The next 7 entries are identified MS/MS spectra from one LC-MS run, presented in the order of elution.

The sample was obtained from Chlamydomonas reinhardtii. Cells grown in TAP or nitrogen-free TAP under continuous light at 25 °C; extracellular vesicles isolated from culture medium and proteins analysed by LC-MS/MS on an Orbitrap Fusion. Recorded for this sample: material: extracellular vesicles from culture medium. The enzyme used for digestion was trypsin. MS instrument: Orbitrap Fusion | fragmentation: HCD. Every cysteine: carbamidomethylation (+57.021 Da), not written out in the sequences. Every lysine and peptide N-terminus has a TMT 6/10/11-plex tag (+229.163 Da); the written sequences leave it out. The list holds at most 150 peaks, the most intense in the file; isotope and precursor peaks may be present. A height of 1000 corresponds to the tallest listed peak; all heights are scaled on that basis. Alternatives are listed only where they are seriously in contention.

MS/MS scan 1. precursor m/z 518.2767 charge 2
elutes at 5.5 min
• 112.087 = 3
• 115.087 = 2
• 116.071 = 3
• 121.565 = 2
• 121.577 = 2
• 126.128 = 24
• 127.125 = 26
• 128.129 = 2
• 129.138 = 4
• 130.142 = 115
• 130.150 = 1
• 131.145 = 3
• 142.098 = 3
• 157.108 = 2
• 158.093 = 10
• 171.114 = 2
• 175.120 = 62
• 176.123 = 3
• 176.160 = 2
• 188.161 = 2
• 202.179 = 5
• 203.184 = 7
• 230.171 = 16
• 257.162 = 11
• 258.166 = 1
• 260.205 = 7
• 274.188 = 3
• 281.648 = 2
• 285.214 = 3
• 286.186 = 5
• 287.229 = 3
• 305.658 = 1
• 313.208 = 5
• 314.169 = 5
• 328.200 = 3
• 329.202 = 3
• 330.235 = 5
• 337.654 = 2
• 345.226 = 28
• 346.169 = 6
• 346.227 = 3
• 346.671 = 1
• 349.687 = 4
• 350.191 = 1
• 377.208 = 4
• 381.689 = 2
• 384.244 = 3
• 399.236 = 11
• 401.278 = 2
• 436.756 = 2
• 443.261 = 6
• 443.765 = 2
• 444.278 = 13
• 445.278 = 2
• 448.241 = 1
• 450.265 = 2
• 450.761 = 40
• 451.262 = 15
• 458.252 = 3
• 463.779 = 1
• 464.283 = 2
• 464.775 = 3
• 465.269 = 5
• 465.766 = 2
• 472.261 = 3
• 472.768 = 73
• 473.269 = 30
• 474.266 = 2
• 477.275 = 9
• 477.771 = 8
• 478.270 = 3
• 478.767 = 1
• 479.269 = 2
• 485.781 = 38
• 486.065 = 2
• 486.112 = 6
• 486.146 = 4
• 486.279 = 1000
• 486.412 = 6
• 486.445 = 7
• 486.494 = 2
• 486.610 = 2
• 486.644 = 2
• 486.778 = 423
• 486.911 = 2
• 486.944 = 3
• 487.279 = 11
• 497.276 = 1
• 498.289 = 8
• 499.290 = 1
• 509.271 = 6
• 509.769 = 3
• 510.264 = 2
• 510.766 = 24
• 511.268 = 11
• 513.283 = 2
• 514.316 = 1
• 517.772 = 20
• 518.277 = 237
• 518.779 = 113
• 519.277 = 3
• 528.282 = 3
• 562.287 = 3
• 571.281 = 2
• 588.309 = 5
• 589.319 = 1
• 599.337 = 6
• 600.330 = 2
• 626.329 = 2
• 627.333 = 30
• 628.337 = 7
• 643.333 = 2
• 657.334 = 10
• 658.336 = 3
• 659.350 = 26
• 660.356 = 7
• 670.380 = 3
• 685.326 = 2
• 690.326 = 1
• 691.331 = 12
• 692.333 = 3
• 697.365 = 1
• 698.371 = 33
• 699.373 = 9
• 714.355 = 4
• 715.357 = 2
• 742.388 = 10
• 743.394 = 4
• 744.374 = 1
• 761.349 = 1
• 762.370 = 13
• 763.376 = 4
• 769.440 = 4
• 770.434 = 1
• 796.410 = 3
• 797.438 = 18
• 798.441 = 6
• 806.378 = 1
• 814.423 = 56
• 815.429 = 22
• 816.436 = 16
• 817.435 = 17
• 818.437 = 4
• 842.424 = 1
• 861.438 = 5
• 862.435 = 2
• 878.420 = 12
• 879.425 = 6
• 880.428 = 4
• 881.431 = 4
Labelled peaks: 175.120: y1 +R | 274.188: y2 +V | 345.226: y3 +A | 474.266: y4 +E | 588.309: y5 +N | 659.350: y6 +A | 377.208: b1 +M[+15.9949] | 448.241: b2 +A | 562.287: b3 +N | 691.331: b4 +E | 762.370: b5 +A | 861.438: b6 +V | 157.108: y1-H2O | 158.093: y1-NH3 | 257.162: y2-NH3 | 328.200: y3-NH3 | 571.281: y5-NH3 | 384.244: b2-CH4SO | 498.289: b3-CH4SO | 627.333: b4-CH4SO | 698.371: b5-CH4SO | 797.438: b6-CH4SO | 486.279: precursor-CH4SO++ | 509.271: precursor-H2O++ | 518.277: precursor++ | 112.087: imm. R-NH3 | 230.171: tag ion | 126.128: tag reporter | 127.125: tag reporter | 128.129: tag reporter | 129.138: tag reporter | 130.142: tag reporter | 131.145: tag reporter | 176.123: y1 isotope | 258.166: y2-NH3 isotope | 346.227: y3 isotope | 499.290: b3-CH4SO isotope | 509.769: precursor-H2O++ isotope | 518.779: precursor++ isotope | 519.277: precursor++ 2nd isotope | 628.337: b4-CH4SO isotope | 660.356: y6 isotope | 692.333: b4 isotope | 699.373: b5-CH4SO isotope | 763.376: b5 isotope | 798.441: b6-CH4SO isotope | 862.435: b6 isotope
Peptide matches:
* M[+15.9949]ANEAVR	0.90
Backbone bonds with an ion: 6 of 6
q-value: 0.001
Protein match: Histone H2B (CHLRE_01g062172v5, A8JCT1)

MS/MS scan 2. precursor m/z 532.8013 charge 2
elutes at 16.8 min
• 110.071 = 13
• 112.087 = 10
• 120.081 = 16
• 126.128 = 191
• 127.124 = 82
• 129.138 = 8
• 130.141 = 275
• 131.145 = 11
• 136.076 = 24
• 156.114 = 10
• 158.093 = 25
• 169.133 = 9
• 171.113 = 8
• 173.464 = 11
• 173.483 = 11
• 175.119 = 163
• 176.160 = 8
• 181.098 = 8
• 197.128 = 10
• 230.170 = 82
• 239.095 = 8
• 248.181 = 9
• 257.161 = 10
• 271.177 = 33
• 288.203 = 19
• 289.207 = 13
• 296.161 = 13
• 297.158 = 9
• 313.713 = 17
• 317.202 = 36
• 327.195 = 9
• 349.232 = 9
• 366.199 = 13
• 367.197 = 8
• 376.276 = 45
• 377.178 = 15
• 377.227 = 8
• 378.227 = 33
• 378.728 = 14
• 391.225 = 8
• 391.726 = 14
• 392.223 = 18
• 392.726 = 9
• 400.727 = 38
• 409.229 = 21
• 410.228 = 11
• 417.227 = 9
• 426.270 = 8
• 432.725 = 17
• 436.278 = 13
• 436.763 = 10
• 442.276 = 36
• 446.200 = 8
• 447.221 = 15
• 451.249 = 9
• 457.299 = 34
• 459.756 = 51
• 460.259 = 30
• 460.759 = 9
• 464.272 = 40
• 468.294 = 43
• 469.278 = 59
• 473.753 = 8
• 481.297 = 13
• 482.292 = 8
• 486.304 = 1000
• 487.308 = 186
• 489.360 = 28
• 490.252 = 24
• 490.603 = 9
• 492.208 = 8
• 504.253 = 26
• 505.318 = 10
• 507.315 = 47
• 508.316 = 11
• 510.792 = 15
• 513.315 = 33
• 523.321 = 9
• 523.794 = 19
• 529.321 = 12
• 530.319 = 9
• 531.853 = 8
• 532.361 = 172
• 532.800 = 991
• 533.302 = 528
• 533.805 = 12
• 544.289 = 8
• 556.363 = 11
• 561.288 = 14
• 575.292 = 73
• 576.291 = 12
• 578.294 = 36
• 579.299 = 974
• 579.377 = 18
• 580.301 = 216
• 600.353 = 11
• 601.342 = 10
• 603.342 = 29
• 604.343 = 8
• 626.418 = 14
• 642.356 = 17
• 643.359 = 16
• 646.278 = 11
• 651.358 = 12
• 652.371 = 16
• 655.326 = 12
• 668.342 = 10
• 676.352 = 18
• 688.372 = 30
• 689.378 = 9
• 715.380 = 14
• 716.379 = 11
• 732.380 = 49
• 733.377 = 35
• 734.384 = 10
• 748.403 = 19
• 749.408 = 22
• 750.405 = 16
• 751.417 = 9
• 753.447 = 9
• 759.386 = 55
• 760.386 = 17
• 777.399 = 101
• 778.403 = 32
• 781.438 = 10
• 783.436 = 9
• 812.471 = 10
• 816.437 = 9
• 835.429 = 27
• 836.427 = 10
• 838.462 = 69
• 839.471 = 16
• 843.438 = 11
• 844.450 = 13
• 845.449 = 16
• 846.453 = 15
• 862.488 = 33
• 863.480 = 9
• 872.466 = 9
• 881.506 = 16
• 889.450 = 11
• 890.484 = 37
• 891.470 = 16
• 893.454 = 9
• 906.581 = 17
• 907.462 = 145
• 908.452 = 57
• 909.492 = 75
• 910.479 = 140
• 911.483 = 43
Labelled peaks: 175.119: y1 +R | 288.203: y2 +L | 486.304: y4 +PT | 748.403: y6 +FD | 317.202: b1 +S | 464.272: b2 +F | 579.299: b3 +D | 676.352: b4 +P | 777.399: b5 +T | 890.484: b6 +L | 158.093: y1-NH3 | 271.177: y2-NH3 | 468.294: y4-H2O | 469.278: y4-NH3 | 561.288: b3-H2O | 759.386: b5-H2O | 872.466: b6-H2O | 436.278: a2 | 749.408: a5 | 862.488: a6 | 523.794: precursor-H2O++ | 532.800: precursor++ | 112.087: imm. R-NH3 | 120.081: imm. F | 230.170: tag ion | 126.128: tag reporter | 127.124: tag reporter | 129.138: tag reporter | 130.141: tag reporter | 131.145: tag reporter | 487.308: y4 isotope | 533.302: precursor++ isotope | 533.805: precursor++ 2nd isotope | 580.301: b3 isotope | 750.405: a5 isotope | 760.386: b5-H2O isotope | 778.403: b5 isotope
Peptide matches:
* SFDPTLR	0.98
Backbone bonds with an ion: 6 of 6
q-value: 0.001
Protein match: SPARK domain-containing protein (CHLRE_14g618550v5, A0A2K3CXS2)

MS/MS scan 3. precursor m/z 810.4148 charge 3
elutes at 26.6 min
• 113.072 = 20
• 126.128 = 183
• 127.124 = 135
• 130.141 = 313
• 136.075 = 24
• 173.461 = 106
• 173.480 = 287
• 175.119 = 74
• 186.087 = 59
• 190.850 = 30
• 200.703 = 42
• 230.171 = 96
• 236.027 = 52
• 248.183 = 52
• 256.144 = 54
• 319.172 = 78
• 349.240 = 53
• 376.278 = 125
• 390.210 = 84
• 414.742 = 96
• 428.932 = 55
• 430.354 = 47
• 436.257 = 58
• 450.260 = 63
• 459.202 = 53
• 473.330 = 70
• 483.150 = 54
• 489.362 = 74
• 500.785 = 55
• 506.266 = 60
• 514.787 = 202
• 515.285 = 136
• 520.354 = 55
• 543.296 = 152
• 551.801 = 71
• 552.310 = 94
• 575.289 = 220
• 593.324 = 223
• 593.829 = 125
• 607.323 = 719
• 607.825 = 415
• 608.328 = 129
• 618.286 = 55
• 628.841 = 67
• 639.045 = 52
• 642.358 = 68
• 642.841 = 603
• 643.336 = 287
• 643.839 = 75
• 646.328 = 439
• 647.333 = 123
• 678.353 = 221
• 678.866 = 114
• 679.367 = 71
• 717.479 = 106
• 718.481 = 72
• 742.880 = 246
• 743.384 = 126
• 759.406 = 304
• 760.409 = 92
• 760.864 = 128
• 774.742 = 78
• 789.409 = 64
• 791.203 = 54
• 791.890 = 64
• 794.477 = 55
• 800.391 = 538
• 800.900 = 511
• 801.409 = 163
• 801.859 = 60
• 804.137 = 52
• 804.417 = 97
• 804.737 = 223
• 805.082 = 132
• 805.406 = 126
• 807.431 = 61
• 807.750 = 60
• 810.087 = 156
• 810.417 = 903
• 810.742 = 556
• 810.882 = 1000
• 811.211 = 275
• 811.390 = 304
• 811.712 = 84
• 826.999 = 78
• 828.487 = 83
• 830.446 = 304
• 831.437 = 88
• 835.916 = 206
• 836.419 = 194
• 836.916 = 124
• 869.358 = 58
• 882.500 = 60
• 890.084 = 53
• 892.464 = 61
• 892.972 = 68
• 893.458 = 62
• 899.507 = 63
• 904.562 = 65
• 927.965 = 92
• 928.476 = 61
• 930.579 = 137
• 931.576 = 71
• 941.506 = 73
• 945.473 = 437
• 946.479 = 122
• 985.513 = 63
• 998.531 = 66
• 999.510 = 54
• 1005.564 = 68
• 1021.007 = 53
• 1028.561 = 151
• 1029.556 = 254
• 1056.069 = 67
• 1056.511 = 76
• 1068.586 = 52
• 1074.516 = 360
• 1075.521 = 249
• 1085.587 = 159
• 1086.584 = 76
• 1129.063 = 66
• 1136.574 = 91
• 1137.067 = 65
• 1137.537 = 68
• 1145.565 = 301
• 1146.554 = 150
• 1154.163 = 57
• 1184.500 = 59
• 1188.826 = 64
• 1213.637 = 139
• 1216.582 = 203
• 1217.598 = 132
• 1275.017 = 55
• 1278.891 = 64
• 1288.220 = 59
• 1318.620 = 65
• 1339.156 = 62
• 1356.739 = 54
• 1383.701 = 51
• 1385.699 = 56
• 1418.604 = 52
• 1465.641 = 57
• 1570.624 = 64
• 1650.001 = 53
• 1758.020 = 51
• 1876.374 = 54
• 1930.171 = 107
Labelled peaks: 175.119: y1 +R | 319.172: y3 +SG | 390.210: y4 +A | 575.289: y6 +NA | 646.328: y7 +A | 759.406: y8 +L | 830.446: y9 +A | 945.473: y10 +D | 1074.516: y11 +E | 1145.565: y12 +A | 1216.582: y13 +A | 828.487: b5 | 414.742: b5++ | 899.507: b6 +A | 450.260: b6++ | 1028.561: b7 +E | 514.787: b7++ | 1085.587: b8 +G | 543.296: b8++ | 1213.637: b9 +Q | 607.323: b9++ | 642.841: b10++ +A | 678.353: b11++ +A | 742.880: b12++ +E | 800.391: b13++ +D | 835.916: b14++ +A | 892.464: b15++ +L | 927.965: b16++ +A | 1056.511: y11-H2O | 882.500: b6-NH3 | 506.266: b7-NH3++ | 791.890: b13-NH3++ | 804.417: precursor-H2O+++ | 804.737: precursor-NH3+++ | 186.087: int(GQ) | 230.171: tag ion | 126.128: tag reporter | 127.124: tag reporter | 130.141: tag reporter | 515.285: b7++ isotope | 607.825: b9++ isotope | 608.328: b9++ 2nd isotope | 647.333: y7 isotope | 743.384: b12++ isotope | 760.409: y8 isotope | 800.900: b13++ isotope | 801.409: b13++ 2nd isotope | 836.419: b14++ isotope | 836.916: b14++ 2nd isotope | 892.972: b15++ isotope | 946.479: y10 isotope | 1075.521: y11 isotope | 1086.584: b8 isotope
Peptide matches:
* RAELEAEGQAAEDALANAASGR	0.99
Backbone bonds with an ion: 15 of 21
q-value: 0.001
Protein match: Glucose-6-phosphate 1-epimerase (CHLRE_05g234651v5, A0A2K3DSM7)

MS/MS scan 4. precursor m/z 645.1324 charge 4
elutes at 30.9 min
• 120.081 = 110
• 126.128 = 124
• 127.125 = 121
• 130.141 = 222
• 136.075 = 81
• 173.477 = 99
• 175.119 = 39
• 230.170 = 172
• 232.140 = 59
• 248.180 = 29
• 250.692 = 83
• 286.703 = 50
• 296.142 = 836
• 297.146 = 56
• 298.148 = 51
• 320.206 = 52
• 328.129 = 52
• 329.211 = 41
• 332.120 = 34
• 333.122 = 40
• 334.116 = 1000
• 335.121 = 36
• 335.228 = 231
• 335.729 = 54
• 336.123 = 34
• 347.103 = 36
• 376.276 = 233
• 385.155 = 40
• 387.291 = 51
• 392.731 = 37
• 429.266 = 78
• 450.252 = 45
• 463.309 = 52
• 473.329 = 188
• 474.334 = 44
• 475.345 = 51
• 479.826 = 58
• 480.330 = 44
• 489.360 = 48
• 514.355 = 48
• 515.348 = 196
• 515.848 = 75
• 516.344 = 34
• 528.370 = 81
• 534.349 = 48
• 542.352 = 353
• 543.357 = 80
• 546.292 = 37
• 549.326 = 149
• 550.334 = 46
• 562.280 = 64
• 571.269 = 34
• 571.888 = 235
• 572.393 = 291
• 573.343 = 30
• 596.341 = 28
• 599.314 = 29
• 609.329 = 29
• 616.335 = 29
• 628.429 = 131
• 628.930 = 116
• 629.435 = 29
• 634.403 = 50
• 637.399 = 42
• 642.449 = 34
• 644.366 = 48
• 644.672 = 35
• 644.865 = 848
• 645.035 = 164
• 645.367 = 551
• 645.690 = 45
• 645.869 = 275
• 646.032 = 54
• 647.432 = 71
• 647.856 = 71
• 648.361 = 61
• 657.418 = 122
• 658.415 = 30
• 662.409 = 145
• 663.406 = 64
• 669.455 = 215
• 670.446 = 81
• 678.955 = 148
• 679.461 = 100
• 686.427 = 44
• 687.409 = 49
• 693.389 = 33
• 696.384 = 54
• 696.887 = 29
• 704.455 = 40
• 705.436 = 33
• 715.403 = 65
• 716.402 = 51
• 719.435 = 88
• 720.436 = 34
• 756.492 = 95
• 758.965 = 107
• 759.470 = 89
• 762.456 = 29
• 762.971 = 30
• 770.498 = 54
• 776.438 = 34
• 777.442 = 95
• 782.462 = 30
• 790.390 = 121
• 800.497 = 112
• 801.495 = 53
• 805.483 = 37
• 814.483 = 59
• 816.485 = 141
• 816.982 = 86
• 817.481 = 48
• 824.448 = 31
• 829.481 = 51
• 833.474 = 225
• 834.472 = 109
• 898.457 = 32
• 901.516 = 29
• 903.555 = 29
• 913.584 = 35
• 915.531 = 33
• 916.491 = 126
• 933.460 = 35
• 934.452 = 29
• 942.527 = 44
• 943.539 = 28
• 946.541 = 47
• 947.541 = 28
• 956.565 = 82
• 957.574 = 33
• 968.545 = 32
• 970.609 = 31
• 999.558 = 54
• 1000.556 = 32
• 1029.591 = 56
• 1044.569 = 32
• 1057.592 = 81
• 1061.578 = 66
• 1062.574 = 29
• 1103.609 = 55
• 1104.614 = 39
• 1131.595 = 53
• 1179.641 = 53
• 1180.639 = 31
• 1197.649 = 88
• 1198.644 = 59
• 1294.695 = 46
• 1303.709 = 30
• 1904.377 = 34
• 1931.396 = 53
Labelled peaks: 376.276: y1 +K | 473.329: y2 +P | 479.826: y4++ +QK | 515.348: y5++ +A | 571.888: y6++ +I | 628.429: y7++ +I | 678.955: y8++ +T | 758.965: y9++ +C | 816.485: y10++ +D | 450.252: b2 +GY | 549.326: b3 +V | 662.409: b4 +L | 719.435: b5 +G | 833.474: b6 +N | 1061.578: b8 +LD | 670.446: y8-NH3++ | 1044.569: b8-NH3 | 805.483: a6 | 136.075: imm. Y | 230.170: tag ion | 126.128: tag reporter | 127.125: tag reporter | 130.141: tag reporter | 474.334: y2 isotope | 480.330: y4++ isotope | 515.848: y5++ isotope | 550.334: b3 isotope | 572.393: y6++ isotope | 628.930: y7++ isotope | 629.435: y7++ 2nd isotope | 679.461: y8++ isotope | 720.436: b5 isotope | 759.470: y9++ isotope | 816.982: y10++ isotope | 817.481: y10++ 2nd isotope | 834.472: b6 isotope | 1062.574: b8 isotope
Peptide matches:
* GYVLGNLDCTIIAQKPK	0.99
Backbone bonds with an ion: 14 of 16
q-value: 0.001
Protein match: 2-C-methyl-D-erythritol 2,4-cyclodiphosphate synthase (CHLRE_12g503550v5, A8IJL3)

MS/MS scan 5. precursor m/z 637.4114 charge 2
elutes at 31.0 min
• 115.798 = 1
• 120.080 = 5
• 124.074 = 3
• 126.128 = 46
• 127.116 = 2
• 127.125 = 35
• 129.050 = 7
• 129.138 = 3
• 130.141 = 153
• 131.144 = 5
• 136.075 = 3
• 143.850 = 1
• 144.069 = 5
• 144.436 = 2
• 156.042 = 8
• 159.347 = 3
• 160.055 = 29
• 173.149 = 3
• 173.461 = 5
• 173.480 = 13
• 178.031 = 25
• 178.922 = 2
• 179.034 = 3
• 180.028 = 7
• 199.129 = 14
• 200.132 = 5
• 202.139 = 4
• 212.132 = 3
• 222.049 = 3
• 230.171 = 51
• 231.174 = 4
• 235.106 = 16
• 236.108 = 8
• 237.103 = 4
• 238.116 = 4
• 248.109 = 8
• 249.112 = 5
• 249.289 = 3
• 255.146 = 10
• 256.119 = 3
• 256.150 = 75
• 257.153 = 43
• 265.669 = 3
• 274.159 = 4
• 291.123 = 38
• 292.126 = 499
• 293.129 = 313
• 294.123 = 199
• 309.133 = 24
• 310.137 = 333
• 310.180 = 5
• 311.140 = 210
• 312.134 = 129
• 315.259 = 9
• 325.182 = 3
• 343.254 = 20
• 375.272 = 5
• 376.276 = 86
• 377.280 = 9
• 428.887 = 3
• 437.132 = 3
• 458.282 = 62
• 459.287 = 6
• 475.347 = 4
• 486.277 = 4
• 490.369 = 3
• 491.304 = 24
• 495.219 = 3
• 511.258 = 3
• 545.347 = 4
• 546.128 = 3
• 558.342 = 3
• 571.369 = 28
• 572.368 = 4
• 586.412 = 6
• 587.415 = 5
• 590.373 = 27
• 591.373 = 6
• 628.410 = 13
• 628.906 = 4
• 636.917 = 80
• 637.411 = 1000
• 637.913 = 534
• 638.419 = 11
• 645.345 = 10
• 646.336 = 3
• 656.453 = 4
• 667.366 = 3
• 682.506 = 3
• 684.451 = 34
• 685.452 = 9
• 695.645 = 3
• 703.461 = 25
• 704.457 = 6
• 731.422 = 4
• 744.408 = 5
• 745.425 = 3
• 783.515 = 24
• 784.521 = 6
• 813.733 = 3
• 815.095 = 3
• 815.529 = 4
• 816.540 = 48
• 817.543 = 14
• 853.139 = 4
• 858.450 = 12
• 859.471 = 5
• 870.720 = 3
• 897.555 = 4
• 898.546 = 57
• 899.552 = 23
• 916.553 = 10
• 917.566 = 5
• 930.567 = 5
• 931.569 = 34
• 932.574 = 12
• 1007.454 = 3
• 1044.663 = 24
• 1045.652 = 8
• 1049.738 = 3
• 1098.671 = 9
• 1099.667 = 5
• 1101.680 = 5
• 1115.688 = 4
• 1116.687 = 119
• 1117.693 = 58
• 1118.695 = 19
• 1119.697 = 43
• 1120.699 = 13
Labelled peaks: 376.276: y1 +K | 491.304: y2 +D | 590.373: y3 +V | 703.461: y4 +L | 816.540: y5 +L | 931.569: y6 +D | 343.254: b1 +L | 458.282: b2 +D | 571.369: b3 +L | 684.451: b4 +L | 783.515: b5 +V | 898.546: b6 +D | 315.259: a1 | 656.453: a4 | 628.410: precursor-H2O++ | 637.411: precursor++ | 230.171: tag ion | 126.128: tag reporter | 127.125: tag reporter | 129.138: tag reporter | 130.141: tag reporter | 131.144: tag reporter | 231.174: tag ion isotope | 377.280: y1 isotope | 459.287: b2 isotope | 572.368: b3 isotope | 591.373: y3 isotope | 628.906: precursor-H2O++ isotope | 637.913: precursor++ isotope | 638.419: precursor++ 2nd isotope | 685.452: b4 isotope | 784.521: b5 isotope | 817.543: y5 isotope | 899.552: b6 isotope | 932.574: y6 isotope
Peptide matches:
* LDLLVDK	0.99
Backbone bonds with an ion: 6 of 6
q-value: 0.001
Protein match: R-SNARE protein, VAMP71-family (CHLRE_06g278172v5, A0A2K3DP36)

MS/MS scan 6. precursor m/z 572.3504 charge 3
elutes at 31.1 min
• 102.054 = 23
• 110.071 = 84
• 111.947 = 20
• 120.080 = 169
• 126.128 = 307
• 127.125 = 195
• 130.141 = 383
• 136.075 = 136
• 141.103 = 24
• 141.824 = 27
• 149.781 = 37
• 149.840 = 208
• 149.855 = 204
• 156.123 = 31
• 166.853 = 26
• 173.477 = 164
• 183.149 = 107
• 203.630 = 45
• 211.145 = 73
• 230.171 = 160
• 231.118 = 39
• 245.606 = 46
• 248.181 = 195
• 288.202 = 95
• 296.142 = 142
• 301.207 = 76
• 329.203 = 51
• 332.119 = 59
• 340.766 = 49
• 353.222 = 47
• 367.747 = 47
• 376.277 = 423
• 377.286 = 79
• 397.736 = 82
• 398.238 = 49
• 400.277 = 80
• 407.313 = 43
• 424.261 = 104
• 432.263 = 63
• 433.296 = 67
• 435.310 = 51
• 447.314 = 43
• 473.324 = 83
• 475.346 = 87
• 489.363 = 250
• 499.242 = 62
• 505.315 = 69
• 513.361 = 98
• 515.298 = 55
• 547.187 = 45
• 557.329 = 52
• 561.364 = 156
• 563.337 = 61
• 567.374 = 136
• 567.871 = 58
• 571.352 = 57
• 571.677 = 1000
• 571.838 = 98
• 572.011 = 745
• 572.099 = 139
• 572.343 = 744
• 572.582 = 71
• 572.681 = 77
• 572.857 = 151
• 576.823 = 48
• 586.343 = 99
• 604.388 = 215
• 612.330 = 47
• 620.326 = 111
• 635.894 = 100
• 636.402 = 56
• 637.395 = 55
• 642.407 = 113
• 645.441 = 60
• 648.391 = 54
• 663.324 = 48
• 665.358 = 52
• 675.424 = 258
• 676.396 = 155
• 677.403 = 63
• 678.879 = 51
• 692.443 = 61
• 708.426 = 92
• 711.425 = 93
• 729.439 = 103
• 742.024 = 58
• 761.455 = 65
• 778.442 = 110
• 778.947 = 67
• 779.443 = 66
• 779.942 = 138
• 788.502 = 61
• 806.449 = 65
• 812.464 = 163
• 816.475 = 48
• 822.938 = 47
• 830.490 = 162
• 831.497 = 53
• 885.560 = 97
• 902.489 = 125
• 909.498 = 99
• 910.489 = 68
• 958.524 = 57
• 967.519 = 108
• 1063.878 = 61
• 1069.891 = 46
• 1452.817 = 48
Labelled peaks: 376.277: y1 +K | 489.363: y2 +I | 604.388: y3 +D | 675.424: y4 +A | 788.502: y5 +L | 885.560: y6 +P | 400.277: b2 +GL | 513.361: b3 +I | 642.407: b4 +E | 729.439: b5 +S | 830.490: b6 +T | 711.425: b5-H2O | 812.464: b6-H2O | 102.054: imm. E | 230.171: tag ion | 126.128: tag reporter | 127.125: tag reporter | 130.141: tag reporter | 831.497: b6 isotope
Peptide matches:
* GLIESTPLADIK	0.99
Backbone bonds with an ion: 10 of 11
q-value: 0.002
Protein match: DJ-1/PfpI domain-containing protein (CHLRE_01g004950v5, A8JFZ4)

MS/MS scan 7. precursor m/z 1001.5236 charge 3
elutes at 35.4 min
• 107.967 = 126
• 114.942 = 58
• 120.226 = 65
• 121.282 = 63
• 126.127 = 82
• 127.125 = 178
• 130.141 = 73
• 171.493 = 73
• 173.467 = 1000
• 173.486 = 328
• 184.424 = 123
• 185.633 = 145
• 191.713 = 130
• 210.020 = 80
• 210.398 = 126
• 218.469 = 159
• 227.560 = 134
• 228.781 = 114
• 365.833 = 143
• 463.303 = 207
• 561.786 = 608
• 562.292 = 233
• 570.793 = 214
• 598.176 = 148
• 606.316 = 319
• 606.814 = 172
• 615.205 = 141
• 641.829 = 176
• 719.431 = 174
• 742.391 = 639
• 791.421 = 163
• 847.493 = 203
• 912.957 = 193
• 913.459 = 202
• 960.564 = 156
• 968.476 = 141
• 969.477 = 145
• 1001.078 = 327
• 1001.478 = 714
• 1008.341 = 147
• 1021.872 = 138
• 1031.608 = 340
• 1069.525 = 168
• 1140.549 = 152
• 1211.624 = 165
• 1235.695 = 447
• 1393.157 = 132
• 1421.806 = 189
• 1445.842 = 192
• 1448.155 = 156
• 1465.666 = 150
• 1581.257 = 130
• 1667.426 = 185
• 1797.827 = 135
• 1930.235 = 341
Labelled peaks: 463.303: y2 +SK | 719.431: y4 +QQ | 847.493: y5 +Q | 960.564: y6 +L | 1031.608: y7 +A | 1235.695: y9 +GF | 742.391: b6 | 968.476: b8 +PE | 1069.525: b9 +T | 1140.549: b10 +A | 1211.624: b11 +A | 126.127: tag reporter | 127.125: tag reporter | 130.141: tag reporter | 969.477: b8 isotope
Peptide matches:
* AAGPTDPETAAALDAWGFALQQQSK	0.90
Backbone bonds with an ion: 11 of 24
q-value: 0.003
Protein match: Uncharacterized protein (CHLRE_12g495250v5, A0A2K3D212)